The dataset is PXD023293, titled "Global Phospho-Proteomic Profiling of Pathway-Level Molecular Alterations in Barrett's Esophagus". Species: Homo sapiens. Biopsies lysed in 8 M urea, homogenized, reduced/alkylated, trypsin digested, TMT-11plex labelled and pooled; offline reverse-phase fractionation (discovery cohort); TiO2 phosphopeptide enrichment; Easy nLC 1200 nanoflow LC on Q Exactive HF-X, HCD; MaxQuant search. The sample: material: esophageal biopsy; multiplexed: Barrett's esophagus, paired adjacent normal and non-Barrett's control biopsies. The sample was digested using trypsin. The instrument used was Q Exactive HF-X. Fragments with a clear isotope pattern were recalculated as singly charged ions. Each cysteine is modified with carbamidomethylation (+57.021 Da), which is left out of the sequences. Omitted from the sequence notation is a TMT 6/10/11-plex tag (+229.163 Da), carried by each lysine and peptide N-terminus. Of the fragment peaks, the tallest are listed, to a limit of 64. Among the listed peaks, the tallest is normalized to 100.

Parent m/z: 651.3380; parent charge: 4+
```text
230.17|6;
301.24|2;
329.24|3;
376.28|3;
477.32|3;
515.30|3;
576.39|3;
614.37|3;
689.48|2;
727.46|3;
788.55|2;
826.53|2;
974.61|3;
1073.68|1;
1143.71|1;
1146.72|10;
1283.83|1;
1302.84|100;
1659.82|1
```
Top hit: QCVINVPSLCGMDHTEKR
Probability: 60%
Close rivals: SFCM(+15.99)FSHLNQHQIIHTK 10%
The fragments do not clearly separate these candidates.
Measured neutral mass: 2601.323 Da
Fragment matches, assuming the first:
230.17: whole tag
1659.82: y12